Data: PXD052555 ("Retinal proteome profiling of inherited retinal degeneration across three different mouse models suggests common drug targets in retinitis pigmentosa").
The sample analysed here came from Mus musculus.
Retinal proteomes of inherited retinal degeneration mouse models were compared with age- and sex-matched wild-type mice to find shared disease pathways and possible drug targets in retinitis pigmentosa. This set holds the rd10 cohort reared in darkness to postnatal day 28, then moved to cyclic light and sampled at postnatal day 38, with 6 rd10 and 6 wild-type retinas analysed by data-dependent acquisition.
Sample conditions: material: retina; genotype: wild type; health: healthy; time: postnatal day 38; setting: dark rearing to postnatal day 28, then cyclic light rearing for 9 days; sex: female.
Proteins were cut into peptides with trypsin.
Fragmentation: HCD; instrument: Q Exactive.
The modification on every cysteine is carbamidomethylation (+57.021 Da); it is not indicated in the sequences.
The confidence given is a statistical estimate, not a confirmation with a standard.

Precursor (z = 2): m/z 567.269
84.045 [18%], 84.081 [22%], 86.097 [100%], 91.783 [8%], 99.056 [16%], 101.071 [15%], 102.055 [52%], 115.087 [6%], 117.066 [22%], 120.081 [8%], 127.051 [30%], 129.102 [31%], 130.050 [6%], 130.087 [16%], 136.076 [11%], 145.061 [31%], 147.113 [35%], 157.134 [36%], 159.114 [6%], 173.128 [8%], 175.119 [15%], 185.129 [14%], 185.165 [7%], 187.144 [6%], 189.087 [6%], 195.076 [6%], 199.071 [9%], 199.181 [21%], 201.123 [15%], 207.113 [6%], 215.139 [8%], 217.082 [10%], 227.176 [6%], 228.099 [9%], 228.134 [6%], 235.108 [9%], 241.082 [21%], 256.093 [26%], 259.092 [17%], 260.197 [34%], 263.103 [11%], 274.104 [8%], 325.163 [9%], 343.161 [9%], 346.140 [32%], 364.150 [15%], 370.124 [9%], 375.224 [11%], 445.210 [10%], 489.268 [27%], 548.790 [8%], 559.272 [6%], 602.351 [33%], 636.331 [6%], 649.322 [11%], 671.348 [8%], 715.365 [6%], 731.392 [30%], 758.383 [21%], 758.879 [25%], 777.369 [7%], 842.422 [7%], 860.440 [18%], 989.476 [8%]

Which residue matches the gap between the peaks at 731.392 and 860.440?
A residue mass of 129.043, that of glutamate (E), matches the observed gap of 129.048.

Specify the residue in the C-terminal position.
Residue: lysine (K).

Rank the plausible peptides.
GSEEELNDIK (0.99)

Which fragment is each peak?
84.045 [imm(E-18)], 84.081 [imm(K-17)], 86.097 [imm(L/I)], 102.055 [imm(E)], 117.066 [a2], 127.051 [b2-18], 129.102 [y1-18], 130.087 [y1-17], 145.061 [b2], 147.113 [y1], 189.087 [int(SE-28)], 199.071 [int(SE-18)], 217.082 [int(SE)], 228.134 [int(LN)], 241.082 [int(EE-18)], 256.093 [b3-18], 259.092 [int(EE)], 260.197 [y2], 274.104 [b3], 343.161 [int(LND)], 375.224 [y3], 489.268 [y4], 602.351 [y5], 731.392 [y6], 842.422 [y7-18], 860.440 [y7], 989.476 [y8]

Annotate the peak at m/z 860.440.
The ion at m/z 860.440 is y7, corresponding to the last 7 residues (EELNDIK), charge 1+.

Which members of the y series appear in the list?
y1, y2, y3, y4, y5, y6, y7 and y8.

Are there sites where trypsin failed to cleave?
No site was missed.